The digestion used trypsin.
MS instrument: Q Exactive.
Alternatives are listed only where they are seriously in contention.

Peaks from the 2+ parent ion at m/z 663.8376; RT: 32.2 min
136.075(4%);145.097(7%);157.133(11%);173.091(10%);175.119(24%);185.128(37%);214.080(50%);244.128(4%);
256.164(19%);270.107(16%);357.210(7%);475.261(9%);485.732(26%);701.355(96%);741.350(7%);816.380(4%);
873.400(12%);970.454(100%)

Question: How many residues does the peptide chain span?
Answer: 14 residues long.

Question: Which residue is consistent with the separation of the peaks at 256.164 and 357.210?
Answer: Here the gap is 101.046, a match for threonine (T) with its residue mass of 101.048.

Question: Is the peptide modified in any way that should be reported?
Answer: Nope.

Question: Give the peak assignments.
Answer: {"internal AT-CO": 145.097, "a2": 157.133, "internal AT": 173.091, "y1": 175.119, "b2": 185.128, "internal AAT": 244.128, "b3": 256.164, "internal PGD": 270.107, "b4": 357.210, "y5": 475.261, "y10^2": 485.732, "y7": 701.355, "y8": 816.380, "y9": 873.400, "y10": 970.454}

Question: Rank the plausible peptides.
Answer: LAATPGDPEATAGR
Conf.: 0.99

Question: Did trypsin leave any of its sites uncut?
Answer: None present.

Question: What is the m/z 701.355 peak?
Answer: What appears at m/z 701.355 is y7, namely the last 7 residues (PEATAGR), charge 1+.